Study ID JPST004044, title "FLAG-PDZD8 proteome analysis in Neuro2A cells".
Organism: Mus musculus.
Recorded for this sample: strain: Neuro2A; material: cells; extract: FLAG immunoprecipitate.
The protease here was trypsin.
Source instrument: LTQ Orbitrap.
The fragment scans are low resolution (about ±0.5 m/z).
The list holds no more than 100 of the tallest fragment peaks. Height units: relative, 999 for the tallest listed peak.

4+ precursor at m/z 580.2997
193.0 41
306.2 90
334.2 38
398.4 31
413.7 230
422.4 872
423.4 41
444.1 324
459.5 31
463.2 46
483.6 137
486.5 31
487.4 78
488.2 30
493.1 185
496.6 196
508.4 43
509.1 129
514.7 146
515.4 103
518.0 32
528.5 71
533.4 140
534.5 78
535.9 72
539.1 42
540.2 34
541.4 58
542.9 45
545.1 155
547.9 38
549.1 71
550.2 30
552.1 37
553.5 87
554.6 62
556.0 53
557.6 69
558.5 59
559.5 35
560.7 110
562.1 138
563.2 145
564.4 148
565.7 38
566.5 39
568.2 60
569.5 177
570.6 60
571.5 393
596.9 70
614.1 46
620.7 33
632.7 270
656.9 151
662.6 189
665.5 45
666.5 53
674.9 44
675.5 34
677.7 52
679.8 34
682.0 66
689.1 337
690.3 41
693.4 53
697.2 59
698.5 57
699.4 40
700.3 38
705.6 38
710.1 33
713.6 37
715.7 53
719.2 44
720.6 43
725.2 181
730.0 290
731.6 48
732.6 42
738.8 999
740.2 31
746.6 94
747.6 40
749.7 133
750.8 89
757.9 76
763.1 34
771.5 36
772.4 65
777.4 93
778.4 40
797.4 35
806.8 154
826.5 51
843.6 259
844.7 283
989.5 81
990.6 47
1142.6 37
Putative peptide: (cam)-YLKEGEPDHHIVPNVEKEK 0.65
Fragment annotation:
533.4 → y4
746.6 → y6 +NV
843.6 → y7 +P
528.5 → y9 2+ +IV
444.1 → y11 3+ +HH
771.5 → y13 2+ +PD
662.6 → y17 3+
334.2 → b2 +(cam)-YL
777.4 → b6
989.5 → b8 +PD
689.1 → b11 2+ +HHI
738.8 → b12 2+ +V
493.1 → b12 3+
725.2 → b18 3+
515.4 → y4-H2O
306.2 → a2
632.7 → b10 2+ or y5
747.6 → y6 isotope
778.4 → b6 isotope
990.6 → b8 isotope